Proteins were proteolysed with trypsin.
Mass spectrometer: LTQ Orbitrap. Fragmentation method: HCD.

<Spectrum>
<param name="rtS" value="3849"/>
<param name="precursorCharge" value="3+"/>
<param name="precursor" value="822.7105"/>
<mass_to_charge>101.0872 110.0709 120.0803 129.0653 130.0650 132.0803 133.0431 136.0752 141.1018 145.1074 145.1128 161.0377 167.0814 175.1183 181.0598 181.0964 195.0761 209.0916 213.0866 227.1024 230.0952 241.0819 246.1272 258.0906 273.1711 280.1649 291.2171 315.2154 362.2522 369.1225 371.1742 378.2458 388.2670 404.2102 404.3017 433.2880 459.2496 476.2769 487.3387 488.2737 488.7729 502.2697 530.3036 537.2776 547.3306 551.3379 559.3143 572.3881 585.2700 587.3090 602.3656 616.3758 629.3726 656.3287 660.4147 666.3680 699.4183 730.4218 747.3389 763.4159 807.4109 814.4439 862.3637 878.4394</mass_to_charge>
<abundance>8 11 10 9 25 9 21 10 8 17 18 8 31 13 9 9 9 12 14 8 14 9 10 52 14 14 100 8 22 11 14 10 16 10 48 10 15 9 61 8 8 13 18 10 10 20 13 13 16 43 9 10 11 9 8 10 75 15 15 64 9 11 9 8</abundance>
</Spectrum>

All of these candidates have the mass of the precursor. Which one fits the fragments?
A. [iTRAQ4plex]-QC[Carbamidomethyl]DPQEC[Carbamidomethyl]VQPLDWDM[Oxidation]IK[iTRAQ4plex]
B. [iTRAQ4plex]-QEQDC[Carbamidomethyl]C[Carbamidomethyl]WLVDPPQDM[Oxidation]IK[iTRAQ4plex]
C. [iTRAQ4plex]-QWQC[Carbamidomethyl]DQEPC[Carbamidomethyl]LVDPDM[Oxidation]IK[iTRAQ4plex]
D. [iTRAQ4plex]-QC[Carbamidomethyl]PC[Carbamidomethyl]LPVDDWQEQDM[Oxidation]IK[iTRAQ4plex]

Result: C, [iTRAQ4plex]-QWQC[Carbamidomethyl]DQEPC[Carbamidomethyl]LVDPDM[Oxidation]IK[iTRAQ4plex].

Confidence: 99%
Labelled peaks: immonium C(cam) (133.0431); b_1 (273.1711); y_1 (291.2171); PC[Carbamidomethyl]L internal (371.1742); y_2 (404.3017); b_2 (459.2496); y_3-64 (487.3387); y_3 (551.3379); a_3 (559.3143); PC[Carbamidomethyl]LVD internal (585.2700); b_3 (587.3090); y_4-64 (602.3656); y_4 (666.3680); y_5-64 (699.4183); b_4 (747.3389); y_5 (763.4159); y_6-64 (814.4439); b_5 (862.3637); y_6 (878.4394)